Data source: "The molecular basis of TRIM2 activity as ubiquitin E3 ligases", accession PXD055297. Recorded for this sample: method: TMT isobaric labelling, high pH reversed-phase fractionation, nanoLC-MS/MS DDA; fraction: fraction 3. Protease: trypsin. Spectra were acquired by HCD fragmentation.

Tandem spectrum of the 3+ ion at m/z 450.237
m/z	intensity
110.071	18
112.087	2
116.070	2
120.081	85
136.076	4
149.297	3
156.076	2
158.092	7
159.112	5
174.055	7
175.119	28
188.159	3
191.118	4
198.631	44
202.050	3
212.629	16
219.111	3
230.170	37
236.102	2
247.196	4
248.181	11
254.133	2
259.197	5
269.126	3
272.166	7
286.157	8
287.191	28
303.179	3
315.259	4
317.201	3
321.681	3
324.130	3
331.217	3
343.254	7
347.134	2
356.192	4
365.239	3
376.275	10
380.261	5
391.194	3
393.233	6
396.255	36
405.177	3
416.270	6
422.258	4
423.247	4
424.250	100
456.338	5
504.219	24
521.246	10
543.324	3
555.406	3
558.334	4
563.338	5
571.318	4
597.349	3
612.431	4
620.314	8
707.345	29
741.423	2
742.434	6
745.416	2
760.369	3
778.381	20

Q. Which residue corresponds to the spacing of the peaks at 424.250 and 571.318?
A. A difference of 147.068 is observed; it matches phenylalanine (F), residue mass 147.068.

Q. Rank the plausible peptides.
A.
* [TMT6plex]-GHFASVW[Dioxidation]QR (0.90)

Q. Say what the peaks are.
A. imm. H at 110.071, imm. R-17 at 112.087, imm. F at 120.081, y1-17 at 158.092, y1 at 175.119, internal FA-28 at 191.118, b2(2+) at 212.629, internal FA at 219.111, whole tag at 230.170, a1 at 259.197, b1 at 287.191, y2 at 303.179, b4(2+) at 321.681, internal W[Dioxidation]Q at 347.134, b5-18(2+) at 356.192, a2 at 396.255, internal SVW[Dioxidation] at 405.177, b2 at 424.250, y3-17 at 504.219, y3 at 521.246, a3 at 543.324, b3 at 571.318, y4 at 620.314, y5 at 707.345, y6-18 at 760.369, y6 at 778.381